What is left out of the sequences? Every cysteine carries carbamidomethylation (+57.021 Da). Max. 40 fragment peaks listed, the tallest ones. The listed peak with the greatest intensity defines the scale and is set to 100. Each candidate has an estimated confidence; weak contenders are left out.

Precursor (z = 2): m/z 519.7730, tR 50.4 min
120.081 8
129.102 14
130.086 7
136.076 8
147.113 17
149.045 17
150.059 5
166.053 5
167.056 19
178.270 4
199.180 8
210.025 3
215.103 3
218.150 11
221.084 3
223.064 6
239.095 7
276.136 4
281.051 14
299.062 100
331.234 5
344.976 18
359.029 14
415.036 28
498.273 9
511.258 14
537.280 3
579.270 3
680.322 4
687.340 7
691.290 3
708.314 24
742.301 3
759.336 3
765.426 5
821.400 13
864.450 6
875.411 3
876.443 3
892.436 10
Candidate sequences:
#1 [+43.0058]-RFTMELAK, medium
Marked peaks:
120.081 → immonium F
129.102 → y1-18
130.086 → y1-17
147.113 → y1
218.150 → y2
331.234 → y3
511.258 → precursor-17(2+)
579.270 → b4
680.322 → a5
691.290 → b5-17
708.314 → b5
821.400 → b6
875.411 → b7-17
892.436 → b7

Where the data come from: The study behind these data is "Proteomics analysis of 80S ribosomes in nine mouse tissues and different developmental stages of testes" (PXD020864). The analysed material came from Mus musculus. Sample details: material: liver; time: adult; extract: 80S ribosome (monosome) proteins. The digestion used trypsin. Which instrument and fragmentation? Orbitrap Fusion Lumos and HCD.